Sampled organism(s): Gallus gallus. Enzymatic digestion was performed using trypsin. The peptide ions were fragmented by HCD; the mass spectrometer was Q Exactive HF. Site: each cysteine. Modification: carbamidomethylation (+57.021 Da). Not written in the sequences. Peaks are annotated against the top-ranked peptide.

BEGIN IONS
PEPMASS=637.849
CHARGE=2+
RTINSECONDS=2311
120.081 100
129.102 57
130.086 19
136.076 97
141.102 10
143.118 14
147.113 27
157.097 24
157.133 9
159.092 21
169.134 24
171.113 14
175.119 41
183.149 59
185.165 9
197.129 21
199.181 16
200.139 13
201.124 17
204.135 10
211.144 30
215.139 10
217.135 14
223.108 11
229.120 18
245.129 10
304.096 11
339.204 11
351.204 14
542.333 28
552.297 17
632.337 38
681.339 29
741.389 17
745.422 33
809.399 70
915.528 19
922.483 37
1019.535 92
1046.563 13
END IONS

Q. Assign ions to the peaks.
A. 175.12 y1 +R | 552.30 y4 +FMV | 681.34 y5 +E | 809.40 y6 +Q | 922.48 y7 +L | 1019.54 y8 +P | 157.10 b2 +VG | 129.10 a2 | 169.13 internal-VP-CO | 183.15 internal-PL-CO | 197.13 internal-VP | 211.14 internal-PL | 339.20 internal-PLQ | 120.08 imm F

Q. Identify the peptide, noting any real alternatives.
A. VGVPLQEFMVR, very strong, 99%

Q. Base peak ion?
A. m/z 120.081 = imm F; the immonium ion of phenylalanine.

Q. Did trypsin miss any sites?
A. Zero missed sites.

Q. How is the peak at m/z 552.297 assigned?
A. The peak at m/z 552.297 comes from y4, that is, the last 4 residues (FMVR), charge 1+.

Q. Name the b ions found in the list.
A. b2.